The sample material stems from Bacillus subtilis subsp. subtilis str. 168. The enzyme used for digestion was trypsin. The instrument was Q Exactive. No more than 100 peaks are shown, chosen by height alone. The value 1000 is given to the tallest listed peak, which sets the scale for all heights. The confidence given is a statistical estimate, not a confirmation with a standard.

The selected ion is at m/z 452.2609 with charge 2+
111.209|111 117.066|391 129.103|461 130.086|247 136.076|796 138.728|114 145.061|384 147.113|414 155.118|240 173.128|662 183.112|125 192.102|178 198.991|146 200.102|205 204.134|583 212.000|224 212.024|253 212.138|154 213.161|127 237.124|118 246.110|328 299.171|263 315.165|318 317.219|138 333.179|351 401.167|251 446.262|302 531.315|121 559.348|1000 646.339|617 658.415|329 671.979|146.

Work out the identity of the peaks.
147.113,y1 +K
204.134,y2 +G
333.179,y3 +E
446.262,y4 +L
559.348,y5 +L
658.415,y6 +V
145.061,b2 +SG
246.110,b3 +T
129.103,y1-H2O
130.086,y1-NH3
315.165,y3-H2O
117.066,a2
213.161,internal-VL

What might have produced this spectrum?
SGTVLLEGK (very strong)

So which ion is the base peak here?
You are looking at y5 at m/z 559.348, which corresponds to the last 5 residues (LLEGK), charge 1+.

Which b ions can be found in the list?
b2 and b3.

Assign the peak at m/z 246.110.
At m/z 246.110 the ion is b3, which denotes the first 3 residues (SGT), charge 1+.